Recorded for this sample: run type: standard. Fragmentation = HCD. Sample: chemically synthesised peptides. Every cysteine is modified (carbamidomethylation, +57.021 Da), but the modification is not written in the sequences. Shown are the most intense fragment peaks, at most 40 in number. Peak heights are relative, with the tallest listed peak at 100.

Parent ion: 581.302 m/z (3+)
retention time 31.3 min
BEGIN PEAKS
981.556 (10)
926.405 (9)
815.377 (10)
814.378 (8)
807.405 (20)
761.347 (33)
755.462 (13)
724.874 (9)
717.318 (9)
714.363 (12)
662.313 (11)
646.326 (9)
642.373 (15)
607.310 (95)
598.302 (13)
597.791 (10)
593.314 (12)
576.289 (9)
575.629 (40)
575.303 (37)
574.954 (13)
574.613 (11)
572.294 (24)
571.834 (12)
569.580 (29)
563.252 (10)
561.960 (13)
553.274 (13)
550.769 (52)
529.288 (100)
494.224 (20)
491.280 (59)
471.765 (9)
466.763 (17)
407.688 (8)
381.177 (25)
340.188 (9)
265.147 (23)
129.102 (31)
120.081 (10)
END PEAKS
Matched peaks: 265.147 is y4++; 340.188 is internal-PEL; 381.177 is b6++; 491.280 is y8++; 494.224 is b8++; 529.288 is y4+; 550.769 is b9++; 575.303 is prec-H2O+++; 575.629 is prec-NH3+++; 598.302 is b10-H2O++; 607.310 is b10++; 642.373 is y5+; 646.326 is b5+; 714.363 is y12++; 755.462 is y6+; 761.347 is b6+; 807.405 is y13++; 981.556 is y8+
Best match: KWHGHDPELLPAWR
Certainty: 0.99
Calculated monoisotopic mass: 1740.8849 Da
Intensity explained: 67%
Backbone bonds with an ion: 7 of 13